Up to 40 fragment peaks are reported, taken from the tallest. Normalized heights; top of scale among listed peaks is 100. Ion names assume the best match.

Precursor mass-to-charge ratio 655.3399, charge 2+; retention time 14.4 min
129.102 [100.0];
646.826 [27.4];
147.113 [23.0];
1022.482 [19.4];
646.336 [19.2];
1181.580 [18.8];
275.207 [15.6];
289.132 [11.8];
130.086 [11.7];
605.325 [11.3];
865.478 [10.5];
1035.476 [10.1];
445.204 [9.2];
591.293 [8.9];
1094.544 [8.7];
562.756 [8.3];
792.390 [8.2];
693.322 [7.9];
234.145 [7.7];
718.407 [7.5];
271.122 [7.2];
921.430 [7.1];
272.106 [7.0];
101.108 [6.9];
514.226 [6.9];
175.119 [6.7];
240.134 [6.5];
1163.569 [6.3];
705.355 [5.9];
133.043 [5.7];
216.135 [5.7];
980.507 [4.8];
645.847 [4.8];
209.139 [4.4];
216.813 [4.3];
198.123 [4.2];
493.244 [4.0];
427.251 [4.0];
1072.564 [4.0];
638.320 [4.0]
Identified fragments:
y1	147.113
y2	275.207
y5	605.325
y6	718.407
y7	865.478
y8	980.507
y9	1094.544
y10	1181.580
y10 2+	591.293
b2	216.135
b4	445.204
b6	705.355
b7	792.390
b9	1035.476
b10	1163.569
y1-H2O	129.102
y1-NH3	130.086
b2-H2O	198.123
a1	101.108
p-H2O 2+	646.336
p-NH3 2+	646.826
Shortlist: {"KSNDFLSNEKK": "99%"}
Chemical formula: C56H92N16O20
Error: -1.6 ppm
Bond coverage: 9 of 10
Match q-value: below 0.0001
Species: Giardia duodenalis
Order not fixed by the main ion series: N8-E9
Looks chimeric with: C(+57.02)KTEVAEC(+57.02)VSK, charge 2, m/z 655.81; its peaks: y2 234.145, b2 289.132, y4 493.244, y6 693.322, y8 921.430, y9 1022.482

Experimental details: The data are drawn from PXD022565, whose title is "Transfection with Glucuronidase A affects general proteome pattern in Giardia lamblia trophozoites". Sample from Giardia duodenalis assemblage B. Recorded for this sample: strain: WBC6; material: trophozoites; genotype: wild type (untransfected); medium: modified TYI-S-33. The protease here was trypsin. Run on Q Exactive HF, fragmented with HCD.